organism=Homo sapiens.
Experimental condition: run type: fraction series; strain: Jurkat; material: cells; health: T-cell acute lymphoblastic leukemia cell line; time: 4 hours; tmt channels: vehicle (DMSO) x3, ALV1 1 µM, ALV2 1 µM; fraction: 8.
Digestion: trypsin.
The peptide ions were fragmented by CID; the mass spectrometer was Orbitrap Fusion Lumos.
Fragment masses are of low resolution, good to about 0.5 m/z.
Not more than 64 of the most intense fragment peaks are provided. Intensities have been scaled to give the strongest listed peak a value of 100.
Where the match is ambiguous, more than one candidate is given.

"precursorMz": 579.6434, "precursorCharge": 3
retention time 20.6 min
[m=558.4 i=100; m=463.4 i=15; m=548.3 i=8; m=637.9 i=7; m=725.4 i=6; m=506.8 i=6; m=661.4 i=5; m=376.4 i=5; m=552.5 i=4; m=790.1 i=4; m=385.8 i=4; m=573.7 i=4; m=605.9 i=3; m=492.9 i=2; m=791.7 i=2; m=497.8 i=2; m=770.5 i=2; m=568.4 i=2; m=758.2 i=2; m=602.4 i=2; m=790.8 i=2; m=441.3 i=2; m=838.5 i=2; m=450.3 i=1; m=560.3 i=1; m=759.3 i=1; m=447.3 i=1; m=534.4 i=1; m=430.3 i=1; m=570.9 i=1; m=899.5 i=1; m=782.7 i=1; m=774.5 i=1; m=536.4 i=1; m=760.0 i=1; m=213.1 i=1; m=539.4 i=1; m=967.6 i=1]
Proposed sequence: EAK(+229.16)PDELM(+15.99)DSK(+229.16) (confidence 0.99)
Elemental formula: C68[13C]8H127N15[15N]2O26S | Monoisotopic mass: 1735.9068 Da | Explained intensity: 73% | Backbone bonds with an ion: 6 of 10 | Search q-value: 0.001 | From protein: Vesicle-associated membrane protein-associated protein A (VAPA, Q9P0L0) | Location: 115-125 | Taxon: Homo sapiens | Precursor neutral mass: 1735.908 Da | Residues the ladder does not order: E1-K3, P4-D5, M8-D9
Fragment ions: {"y1": 376.4, "y2": 463.4, "y4": 725.4, "y5": 838.5, "y6": 967.6, "b3": 558.4, "b5": 770.5, "b5 2+": 385.8, "b6": 899.5, "b7 2+": 506.8, "b9 2+": 637.9, "precursor-H2O 3+": 573.7}